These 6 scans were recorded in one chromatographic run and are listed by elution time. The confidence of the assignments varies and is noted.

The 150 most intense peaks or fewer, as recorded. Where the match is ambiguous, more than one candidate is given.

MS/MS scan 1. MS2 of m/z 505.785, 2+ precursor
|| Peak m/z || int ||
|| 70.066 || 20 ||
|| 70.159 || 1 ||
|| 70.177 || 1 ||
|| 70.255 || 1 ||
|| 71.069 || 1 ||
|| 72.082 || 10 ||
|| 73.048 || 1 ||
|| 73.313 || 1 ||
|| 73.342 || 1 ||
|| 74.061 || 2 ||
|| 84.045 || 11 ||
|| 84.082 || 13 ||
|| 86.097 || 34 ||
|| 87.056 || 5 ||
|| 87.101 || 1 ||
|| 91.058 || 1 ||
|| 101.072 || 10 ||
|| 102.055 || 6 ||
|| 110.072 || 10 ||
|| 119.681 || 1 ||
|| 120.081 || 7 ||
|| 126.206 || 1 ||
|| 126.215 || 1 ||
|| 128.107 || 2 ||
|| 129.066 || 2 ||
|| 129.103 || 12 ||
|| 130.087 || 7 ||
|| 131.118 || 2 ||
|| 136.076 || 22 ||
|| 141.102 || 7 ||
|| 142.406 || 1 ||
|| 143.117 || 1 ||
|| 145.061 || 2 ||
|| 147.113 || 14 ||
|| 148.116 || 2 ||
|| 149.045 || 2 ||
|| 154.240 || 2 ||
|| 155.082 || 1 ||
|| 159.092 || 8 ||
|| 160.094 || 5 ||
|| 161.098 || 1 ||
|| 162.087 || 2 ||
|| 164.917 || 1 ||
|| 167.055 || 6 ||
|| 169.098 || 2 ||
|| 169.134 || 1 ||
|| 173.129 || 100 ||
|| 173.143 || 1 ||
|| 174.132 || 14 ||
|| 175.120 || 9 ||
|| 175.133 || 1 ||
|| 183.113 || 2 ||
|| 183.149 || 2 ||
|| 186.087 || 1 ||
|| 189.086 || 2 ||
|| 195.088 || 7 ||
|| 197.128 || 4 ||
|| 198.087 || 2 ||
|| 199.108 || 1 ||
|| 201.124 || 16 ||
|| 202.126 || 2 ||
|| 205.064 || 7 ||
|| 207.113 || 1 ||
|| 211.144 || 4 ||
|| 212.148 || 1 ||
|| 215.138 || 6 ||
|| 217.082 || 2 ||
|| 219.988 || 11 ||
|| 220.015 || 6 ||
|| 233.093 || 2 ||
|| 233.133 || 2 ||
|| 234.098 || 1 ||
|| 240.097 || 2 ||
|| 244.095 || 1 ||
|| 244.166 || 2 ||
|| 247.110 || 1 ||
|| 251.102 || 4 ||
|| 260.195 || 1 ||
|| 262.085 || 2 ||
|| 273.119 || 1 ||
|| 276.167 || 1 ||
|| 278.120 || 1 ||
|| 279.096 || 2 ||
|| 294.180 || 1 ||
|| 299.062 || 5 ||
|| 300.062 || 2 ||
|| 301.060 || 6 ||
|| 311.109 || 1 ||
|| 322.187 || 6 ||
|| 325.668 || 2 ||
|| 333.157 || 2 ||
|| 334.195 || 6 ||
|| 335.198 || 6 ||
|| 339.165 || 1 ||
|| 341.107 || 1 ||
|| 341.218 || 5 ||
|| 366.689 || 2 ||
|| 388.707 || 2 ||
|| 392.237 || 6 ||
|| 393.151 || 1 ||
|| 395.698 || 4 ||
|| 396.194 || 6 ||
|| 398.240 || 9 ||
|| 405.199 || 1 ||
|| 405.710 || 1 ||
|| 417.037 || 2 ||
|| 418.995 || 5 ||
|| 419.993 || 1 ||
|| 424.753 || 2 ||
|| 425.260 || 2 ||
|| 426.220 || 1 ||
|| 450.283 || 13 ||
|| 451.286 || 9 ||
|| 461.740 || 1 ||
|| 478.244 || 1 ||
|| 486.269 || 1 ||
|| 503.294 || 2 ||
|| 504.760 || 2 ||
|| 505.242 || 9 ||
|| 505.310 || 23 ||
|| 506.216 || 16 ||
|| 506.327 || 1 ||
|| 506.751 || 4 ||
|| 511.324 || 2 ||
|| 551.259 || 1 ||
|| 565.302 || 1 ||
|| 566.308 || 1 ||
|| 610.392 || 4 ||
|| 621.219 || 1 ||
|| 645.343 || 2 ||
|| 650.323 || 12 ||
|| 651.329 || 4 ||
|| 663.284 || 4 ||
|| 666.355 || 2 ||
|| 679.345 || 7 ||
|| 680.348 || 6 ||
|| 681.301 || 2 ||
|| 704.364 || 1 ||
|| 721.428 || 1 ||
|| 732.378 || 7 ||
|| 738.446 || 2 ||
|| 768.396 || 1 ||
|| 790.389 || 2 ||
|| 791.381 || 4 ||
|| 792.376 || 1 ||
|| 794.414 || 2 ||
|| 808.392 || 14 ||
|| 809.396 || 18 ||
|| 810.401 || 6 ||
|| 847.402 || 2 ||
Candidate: SGQQVLGPPK
P(correct): 99%
Monoisotopic mass: 1009.5556 Da
Intensity explained: 21%
Bonds covered: 8 of 9
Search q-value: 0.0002
Taxon: Drosophila melanogaster
Residues whose order the peaks leave open: S1-G2
Interpreted peaks: y1 at 147.113, y2 at 244.166, y3 at 341.218, y4 at 398.240, y5 at 511.324, y6 at 610.392, y7 at 738.446, b2 at 145.061, b3 at 273.119, y1-H2O at 129.103, y1-NH3 at 130.087, y7-NH3 at 721.428, immonium P at 70.066, immonium V at 72.082, immonium Q-NH3 at 84.045, immonium K-NH3 at 84.082, immonium L/I at 86.097, immonium Q at 101.072, immonium L/I M+1 at 87.101, y1 M+1 at 148.116

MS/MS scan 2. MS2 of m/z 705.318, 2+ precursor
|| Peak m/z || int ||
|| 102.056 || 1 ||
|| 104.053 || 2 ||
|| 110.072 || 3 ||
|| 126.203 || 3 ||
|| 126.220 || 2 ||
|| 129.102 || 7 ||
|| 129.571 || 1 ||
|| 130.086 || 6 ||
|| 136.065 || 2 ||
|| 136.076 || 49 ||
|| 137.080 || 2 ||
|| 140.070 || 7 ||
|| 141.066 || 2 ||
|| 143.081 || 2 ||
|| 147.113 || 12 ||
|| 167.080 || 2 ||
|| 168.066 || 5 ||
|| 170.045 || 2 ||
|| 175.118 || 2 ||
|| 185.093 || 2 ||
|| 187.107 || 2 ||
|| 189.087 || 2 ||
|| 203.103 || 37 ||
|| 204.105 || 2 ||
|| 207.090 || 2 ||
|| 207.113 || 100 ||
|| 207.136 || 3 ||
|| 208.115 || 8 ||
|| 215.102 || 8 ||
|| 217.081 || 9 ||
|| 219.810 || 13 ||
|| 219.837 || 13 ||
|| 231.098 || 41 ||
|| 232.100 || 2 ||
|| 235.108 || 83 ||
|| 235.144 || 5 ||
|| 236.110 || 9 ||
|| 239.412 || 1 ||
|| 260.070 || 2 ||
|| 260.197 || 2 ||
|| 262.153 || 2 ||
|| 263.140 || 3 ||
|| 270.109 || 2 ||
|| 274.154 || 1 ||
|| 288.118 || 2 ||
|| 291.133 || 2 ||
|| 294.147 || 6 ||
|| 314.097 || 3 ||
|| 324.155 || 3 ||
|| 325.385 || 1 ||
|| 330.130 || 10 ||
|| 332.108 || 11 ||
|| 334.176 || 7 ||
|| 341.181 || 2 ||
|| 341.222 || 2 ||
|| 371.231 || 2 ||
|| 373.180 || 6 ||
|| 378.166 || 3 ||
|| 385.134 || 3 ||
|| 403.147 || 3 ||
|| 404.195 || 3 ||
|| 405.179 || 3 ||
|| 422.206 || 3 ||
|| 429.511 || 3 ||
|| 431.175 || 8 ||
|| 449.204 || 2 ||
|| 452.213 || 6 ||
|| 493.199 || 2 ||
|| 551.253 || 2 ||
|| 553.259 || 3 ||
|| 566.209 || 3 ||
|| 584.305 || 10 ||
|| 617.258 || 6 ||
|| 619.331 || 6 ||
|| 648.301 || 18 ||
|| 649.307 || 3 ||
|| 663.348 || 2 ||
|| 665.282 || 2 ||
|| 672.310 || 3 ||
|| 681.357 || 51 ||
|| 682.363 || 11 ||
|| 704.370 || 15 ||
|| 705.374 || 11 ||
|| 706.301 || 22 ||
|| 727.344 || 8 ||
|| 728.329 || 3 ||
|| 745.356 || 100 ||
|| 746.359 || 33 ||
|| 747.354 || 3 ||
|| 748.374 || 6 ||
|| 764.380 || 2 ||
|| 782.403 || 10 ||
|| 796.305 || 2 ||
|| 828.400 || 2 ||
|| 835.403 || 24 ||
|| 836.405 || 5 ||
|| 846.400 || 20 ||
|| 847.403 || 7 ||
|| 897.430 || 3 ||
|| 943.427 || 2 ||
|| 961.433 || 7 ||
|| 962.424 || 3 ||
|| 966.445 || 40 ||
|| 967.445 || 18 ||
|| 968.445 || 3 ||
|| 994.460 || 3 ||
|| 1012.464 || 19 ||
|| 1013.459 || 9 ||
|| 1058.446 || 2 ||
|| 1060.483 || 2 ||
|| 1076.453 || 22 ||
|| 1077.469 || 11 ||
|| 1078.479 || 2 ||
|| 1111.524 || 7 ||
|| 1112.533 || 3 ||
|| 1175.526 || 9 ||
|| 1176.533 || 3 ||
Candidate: AYVDDTPPEQM(+15.99)K
P(correct): 99%
Monoisotopic mass: 1408.6180 Da
Intensity explained: 67%
Bonds covered: 10 of 11
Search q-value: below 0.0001
Taxon: Drosophila melanogaster
Residues whose order the peaks leave open: A1-Y2
Interpreted peaks: y1 at 147.113, y2 at 294.147, y3 at 422.206, y4 at 551.253, y5 at 648.301, y6 at 745.356, y6++ at 373.180, y7 at 846.400, y8 at 961.433, y9 at 1076.453, y10 at 1175.526, b2 at 235.108, b3 at 334.176, b4 at 449.204, b6 at 665.282, y1-H2O at 129.102, y1-NH3 at 130.086, y3-H2O at 404.195, y3-NH3 at 405.179, y5-CH4SO at 584.305, y6-CH4SO at 681.357, y6-H2O at 727.344, y6-NH3 at 728.329, y6-CH4SO++ at 341.181, y7-CH4SO at 782.403, y7-H2O at 828.400, y8-CH4SO at 897.430, y8-H2O at 943.427, y9-CH4SO at 1012.464, y9-H2O at 1058.446, y10-CH4SO at 1111.524, a2 at 207.113, int. VD-CO at 187.107, int. DT-CO at 189.087, int. VD at 215.102, int. DT at 217.081, int. YV-CO at 235.144, int. YV at 263.140, int. DDT-H2O at 314.097, int. PPE at 324.155, int. VDD at 330.130, int. DDT at 332.108, int. YVD at 378.166, int. VDDT at 431.175, int. PPEQ at 452.213, immonium E at 102.056, immonium M at 104.053, immonium Y at 136.076, immonium Y M+1 at 137.080, a2 M+1 at 208.115, b2 M+1 at 236.110, y5 M+1 at 649.307, y6-CH4SO M+1 at 682.363, y6 M+1 at 746.359, y7 M+1 at 847.403, y9-CH4SO M+1 at 1013.459, y10-CH4SO M+1 at 1112.533, y10 M+1 at 1176.533

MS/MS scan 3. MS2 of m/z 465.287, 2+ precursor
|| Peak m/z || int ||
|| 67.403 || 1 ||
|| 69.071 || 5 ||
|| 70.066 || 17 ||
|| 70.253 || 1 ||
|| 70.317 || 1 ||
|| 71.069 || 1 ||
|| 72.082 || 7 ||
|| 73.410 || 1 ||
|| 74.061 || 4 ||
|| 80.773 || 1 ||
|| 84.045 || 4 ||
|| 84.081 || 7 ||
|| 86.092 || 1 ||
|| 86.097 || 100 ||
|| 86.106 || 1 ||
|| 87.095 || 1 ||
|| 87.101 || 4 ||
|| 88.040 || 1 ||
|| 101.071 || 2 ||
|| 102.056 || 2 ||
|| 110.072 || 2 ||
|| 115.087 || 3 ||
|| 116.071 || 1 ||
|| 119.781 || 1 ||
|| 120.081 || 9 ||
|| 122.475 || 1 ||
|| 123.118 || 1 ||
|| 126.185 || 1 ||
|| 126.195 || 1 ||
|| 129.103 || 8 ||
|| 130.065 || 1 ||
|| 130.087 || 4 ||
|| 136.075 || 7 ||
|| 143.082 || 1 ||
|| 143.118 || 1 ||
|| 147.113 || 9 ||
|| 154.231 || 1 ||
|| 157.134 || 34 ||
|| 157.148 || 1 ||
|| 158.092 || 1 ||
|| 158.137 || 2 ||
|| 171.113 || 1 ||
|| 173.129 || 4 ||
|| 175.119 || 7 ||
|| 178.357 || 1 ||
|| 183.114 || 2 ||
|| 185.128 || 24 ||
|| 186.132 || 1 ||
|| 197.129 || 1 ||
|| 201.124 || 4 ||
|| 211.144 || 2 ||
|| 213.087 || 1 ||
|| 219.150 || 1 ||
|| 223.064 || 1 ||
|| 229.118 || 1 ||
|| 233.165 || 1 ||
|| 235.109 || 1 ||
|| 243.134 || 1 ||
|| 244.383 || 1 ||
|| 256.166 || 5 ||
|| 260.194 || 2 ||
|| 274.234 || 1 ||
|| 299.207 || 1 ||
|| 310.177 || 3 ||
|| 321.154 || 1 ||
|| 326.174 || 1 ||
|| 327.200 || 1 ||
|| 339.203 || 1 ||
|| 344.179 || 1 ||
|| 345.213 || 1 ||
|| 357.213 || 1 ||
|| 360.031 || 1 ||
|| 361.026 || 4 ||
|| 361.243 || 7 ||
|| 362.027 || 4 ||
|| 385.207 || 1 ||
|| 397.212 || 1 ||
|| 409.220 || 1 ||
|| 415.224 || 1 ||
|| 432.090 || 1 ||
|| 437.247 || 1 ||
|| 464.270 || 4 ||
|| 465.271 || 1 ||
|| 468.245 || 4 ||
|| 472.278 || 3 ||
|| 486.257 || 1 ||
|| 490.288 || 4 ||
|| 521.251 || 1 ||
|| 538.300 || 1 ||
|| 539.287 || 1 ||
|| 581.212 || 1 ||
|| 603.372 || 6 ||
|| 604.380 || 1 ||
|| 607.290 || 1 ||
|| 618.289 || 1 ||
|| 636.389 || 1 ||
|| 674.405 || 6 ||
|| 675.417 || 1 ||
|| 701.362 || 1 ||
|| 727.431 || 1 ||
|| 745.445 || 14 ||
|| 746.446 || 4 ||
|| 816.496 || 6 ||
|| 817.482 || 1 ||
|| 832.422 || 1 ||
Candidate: IAAAIETLK
P(correct): 99%
Monoisotopic mass: 928.5593 Da
Intensity explained: 65%
Bonds covered: 7 of 8
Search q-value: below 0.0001
Residues whose order the peaks leave open: I1-A2
Interpreted peaks: y1 at 147.113, y2 at 260.194, y3 at 361.243, y4 at 490.288, y5 at 603.372, y6 at 674.405, y7 at 745.445, b2 at 185.128, b3 at 256.166, b4 at 327.200, y1-H2O at 129.103, y1-NH3 at 130.087, y4-H2O at 472.278, y7-H2O at 727.431, a2 at 157.134, a4 at 299.207, int. AA-CO at 115.087, int. AA at 143.082, int. IE at 243.134, int. IET at 344.179, int. AAIE at 385.207, immonium T at 74.061, immonium E-H2O at 84.045, immonium K-NH3 at 84.081, immonium L/I at 86.097, immonium E at 102.056, immonium L/I M+1 at 87.101, a2 M+1 at 158.137, b2 M+1 at 186.132, y5 M+1 at 604.380, y7 M+1 at 746.446

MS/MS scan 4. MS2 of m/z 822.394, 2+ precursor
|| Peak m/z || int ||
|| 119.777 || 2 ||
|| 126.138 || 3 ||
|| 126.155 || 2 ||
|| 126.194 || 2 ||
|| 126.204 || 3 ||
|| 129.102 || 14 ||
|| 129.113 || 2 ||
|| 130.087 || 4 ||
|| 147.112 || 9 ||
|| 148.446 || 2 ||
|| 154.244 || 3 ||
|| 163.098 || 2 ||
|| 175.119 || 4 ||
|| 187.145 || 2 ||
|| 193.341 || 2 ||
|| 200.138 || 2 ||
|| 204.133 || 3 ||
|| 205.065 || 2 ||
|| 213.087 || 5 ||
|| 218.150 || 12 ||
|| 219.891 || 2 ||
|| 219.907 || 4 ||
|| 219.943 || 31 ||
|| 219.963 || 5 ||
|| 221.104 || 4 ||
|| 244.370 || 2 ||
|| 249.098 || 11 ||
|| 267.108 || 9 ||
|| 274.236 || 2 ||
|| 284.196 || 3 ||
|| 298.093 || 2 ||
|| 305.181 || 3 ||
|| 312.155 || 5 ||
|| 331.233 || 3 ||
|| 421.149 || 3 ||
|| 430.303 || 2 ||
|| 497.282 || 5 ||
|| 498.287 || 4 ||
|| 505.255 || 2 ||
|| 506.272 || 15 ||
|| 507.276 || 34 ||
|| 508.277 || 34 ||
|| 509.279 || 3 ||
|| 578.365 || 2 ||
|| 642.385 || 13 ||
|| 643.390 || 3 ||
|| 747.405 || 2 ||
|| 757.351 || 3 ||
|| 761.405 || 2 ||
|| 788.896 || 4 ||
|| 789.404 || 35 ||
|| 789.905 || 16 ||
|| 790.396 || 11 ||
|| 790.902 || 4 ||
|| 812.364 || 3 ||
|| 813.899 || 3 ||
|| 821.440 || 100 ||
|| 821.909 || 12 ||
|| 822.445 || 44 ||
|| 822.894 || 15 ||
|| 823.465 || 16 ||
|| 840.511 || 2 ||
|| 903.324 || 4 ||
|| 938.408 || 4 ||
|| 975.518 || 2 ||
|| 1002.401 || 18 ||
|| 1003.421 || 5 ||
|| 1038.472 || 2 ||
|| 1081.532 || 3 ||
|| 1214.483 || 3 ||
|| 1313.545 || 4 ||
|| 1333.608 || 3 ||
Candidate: TM(+15.99)EEHC(+57.02)VVPDVIAK
P(correct): 98%
Monoisotopic mass: 1642.7695 Da
Intensity explained: 19%
Bonds covered: 7 of 13
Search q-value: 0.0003
Taxon: Drosophila melanogaster
Residues whose order the peaks leave open: T1-C6, P9-D10
Interpreted peaks: y1 at 147.112, y2 at 218.150, y3 at 331.233, y4 at 430.303, y6 at 642.385, y8 at 840.511, b7 at 903.324, b8 at 1002.401, b10 at 1214.483, b11 at 1313.545, y1-H2O at 129.102, y1-NH3 at 130.087, y2-H2O at 200.138, b8-CH4SO at 938.408, p-CH4SO++ at 790.396, y6 M+1 at 643.390, p-CH4SO++ M+1 at 790.902

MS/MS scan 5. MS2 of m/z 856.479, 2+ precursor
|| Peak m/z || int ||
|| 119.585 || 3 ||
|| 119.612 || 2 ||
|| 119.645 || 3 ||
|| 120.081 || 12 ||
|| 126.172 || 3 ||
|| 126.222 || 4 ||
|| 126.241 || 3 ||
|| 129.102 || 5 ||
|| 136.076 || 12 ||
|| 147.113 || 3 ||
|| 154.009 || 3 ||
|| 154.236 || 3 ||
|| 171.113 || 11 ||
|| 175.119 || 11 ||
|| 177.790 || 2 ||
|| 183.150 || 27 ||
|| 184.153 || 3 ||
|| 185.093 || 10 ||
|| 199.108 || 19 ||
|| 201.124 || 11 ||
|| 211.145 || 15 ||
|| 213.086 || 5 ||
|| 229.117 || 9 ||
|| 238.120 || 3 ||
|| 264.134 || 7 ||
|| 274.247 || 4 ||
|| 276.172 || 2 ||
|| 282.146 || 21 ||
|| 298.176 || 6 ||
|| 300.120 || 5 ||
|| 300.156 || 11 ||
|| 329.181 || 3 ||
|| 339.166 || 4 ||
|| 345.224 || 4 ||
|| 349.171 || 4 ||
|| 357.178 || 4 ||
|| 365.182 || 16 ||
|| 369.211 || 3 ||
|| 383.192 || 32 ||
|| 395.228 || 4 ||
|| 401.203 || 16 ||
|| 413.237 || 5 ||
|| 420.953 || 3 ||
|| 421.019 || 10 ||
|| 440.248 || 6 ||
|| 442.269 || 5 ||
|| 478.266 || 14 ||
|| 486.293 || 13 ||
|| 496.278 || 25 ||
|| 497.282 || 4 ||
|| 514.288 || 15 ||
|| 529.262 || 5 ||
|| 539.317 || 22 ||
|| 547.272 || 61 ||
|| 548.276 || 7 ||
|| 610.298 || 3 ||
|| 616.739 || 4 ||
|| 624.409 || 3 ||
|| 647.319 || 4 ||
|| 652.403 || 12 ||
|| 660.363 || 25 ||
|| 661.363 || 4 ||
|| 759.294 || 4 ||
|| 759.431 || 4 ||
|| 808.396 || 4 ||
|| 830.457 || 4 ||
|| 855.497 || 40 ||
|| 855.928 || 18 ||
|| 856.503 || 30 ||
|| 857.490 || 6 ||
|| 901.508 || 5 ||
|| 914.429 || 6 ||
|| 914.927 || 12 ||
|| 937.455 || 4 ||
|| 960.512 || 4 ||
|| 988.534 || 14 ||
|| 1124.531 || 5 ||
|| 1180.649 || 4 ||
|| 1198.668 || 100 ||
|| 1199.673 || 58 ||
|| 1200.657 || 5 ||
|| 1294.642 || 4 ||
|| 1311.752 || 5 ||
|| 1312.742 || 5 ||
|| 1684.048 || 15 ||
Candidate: TPTTLPLSAAVLPTSDK
P(correct): 99%
Monoisotopic mass: 1710.9404 Da
Intensity explained: 61%
Bonds covered: 12 of 16
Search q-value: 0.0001
Taxon: Drosophila melanogaster
Residues whose order the peaks leave open: T1-P2, P6-L7, P13-T14, S15-D16
Interpreted peaks: y1 at 147.113, y3 at 349.171, y5 at 547.272, y6 at 660.363, y7 at 759.431, y8 at 830.457, y9 at 901.508, y10 at 988.534, y12 at 1198.668, y13 at 1311.752, b2 at 199.108, b3 at 300.156, b4 at 401.203, b5 at 514.288, y1-H2O at 129.102, y5-H2O at 529.262, y12-H2O at 1180.649, b3-H2O at 282.146, b4-H2O at 383.192, b5-H2O at 496.278, a2 at 171.113, a5 at 486.293, int. LP-CO at 183.150, int. LS at 201.124, int. LP at 211.145, int. PLS at 298.176, int. SAAV at 329.181, int. PLSA at 369.211, int. PTTL at 413.237, int. PLSAA at 440.248, int. PLSAAV at 539.317, int. LP-CO M+1 at 184.153, b5-H2O M+1 at 497.282, y5 M+1 at 548.276, y6 M+1 at 661.363, y12 M+1 at 1199.673

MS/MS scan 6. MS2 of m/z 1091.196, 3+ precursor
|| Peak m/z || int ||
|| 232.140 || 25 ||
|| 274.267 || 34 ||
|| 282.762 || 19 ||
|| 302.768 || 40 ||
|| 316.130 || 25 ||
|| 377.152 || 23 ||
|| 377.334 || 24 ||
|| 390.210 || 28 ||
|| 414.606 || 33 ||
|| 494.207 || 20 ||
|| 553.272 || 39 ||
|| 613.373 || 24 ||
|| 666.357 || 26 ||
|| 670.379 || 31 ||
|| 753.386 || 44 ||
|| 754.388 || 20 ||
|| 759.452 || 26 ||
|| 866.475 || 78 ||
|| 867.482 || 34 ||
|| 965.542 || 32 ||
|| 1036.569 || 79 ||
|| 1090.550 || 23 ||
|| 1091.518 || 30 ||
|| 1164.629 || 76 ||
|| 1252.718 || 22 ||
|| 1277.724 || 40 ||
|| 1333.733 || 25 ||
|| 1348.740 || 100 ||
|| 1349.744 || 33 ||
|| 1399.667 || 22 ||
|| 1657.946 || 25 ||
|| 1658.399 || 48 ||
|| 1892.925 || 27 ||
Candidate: M(+15.99)TQIM(+15.99)FETFNSPAMYVAIQAVLSLYASGR
P(correct): 45%
Competing matches: M(+15.99)TQIMFETFNSPAM(+15.99)YVAIQAVLSLYASGR (30%); MTQIM(+15.99)FETFNSPAM(+15.99)YVAIQAVLSLYASGR (15%)
Interpreted peaks (top candidate): y2 at 232.140, y4 at 390.210, y5 at 553.272, y6 at 666.357, y7 at 753.386, y8 at 866.475, y9 at 965.542, y10 at 1036.569, y11 at 1164.629, y12 at 1277.724, y13 at 1348.740, b3 at 377.152, y7 M+1 at 754.388, y8 M+1 at 867.482, y13 M+1 at 1349.744

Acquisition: Biological source: Drosophila melanogaster. Conditions of this sample: material: flight muscle. Proteins were proteolysed with trypsin. Acquisition details: instrument Q Exactive HF, fragmentation HCD.